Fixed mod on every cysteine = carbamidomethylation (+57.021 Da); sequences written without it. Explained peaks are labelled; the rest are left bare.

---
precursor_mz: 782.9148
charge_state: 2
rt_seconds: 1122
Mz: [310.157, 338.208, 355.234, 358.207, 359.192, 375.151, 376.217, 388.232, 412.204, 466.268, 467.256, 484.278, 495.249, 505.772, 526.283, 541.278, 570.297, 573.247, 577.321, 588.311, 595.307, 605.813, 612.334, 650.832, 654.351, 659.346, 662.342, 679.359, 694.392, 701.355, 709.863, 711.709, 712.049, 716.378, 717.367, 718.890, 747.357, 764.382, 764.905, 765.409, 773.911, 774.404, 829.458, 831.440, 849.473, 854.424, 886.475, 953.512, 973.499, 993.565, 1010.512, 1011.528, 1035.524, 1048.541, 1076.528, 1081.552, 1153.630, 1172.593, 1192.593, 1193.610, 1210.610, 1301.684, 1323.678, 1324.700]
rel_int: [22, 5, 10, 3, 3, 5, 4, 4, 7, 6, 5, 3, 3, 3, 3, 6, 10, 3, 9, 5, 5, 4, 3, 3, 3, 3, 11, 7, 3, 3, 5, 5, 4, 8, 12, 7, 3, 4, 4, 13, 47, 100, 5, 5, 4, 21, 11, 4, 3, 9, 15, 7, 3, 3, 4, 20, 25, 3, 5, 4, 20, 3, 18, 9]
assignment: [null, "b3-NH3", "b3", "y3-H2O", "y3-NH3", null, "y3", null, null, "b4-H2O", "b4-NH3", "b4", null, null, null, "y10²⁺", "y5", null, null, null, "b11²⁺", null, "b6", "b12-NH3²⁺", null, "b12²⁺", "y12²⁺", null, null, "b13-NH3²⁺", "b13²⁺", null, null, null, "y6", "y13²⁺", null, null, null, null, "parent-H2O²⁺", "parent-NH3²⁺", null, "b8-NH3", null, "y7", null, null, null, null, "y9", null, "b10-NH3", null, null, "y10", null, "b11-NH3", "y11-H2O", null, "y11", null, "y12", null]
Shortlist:
1. QLLEAGVHFGHQTK, 99%
Modified residues: none
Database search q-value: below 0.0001
Source protein: Small ribosomal subunit protein uS2 (rpsB, Q1D1H9)
Observed mass: 1563.815 Da
Order not shown by the fragments: G10-H11

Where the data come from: Species sampled: Myxococcus xanthus. The study asks how the diguanylate cyclase DmxA is recruited to the cell division site in Myxococcus xanthus and how its cytokinesis-timed c-di-GMP burst yields phenotypically similar daughter cells. Proximity labelling with miniTurbo-tagged baits (DmxA, FtsK) versus an sfGFP-miniTurbo control was used in cephalexin-treated cells to find divisome partners. Experimental condition: material: cells; treatment: biotin 100 µM and cephalexin 35 µg/ml; time: 4 h; medium: 1% CTT liquid medium; extract: streptavidin enrichment of biotinylated proteins, on-bead tryptic digest. Digestion: trypsin. Mass spectrometer: Orbitrap Exploris 480. Fragmentation method: HCD.